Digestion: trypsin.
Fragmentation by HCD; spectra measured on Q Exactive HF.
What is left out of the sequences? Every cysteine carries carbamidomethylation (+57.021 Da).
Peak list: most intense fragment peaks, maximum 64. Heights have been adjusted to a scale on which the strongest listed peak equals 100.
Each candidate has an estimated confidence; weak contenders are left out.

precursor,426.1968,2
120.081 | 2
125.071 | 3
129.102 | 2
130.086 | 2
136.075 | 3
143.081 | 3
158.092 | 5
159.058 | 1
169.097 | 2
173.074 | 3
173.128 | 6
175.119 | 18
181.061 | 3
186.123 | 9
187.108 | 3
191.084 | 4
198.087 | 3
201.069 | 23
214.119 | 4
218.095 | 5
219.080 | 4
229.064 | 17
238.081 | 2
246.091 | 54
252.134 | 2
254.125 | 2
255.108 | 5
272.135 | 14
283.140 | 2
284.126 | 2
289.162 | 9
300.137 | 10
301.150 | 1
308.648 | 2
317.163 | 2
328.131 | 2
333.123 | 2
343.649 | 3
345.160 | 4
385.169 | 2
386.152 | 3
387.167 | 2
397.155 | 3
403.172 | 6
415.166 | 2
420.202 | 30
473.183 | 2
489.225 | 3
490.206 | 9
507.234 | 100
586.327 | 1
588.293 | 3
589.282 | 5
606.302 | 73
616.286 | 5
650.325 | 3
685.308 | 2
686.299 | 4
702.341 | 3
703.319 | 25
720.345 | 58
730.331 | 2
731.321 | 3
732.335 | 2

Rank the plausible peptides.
{"MNVSMNR": "99%"}

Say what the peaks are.
158.09,y1-NH3+
169.10,internal-VS-H2O
175.12,y1+
186.12,internal-NV-CO
187.11,internal-VS
191.08,internal-SM-CO
201.07,internal-SM-H2O
214.12,internal-NV
218.10,a2+
219.08,internal-SM
229.06,b2-NH3+
246.09,b2+
272.14,y2-NH3+
283.14,internal-NVS-H2O
289.16,y2+
301.15,internal-NVS
317.16,a3+
328.13,b3-NH3+
333.12,internal-SMN
345.16,b3+
403.17,y3-NH3+
415.17,b4-NH3+
420.20,y3+
489.23,y4-H2O+
490.21,y4-NH3+
507.23,y4+
588.29,y5-H2O+
589.28,y5-NH3+
606.30,y5+
702.34,y6-H2O+
703.32,y6-NH3+
720.35,y6+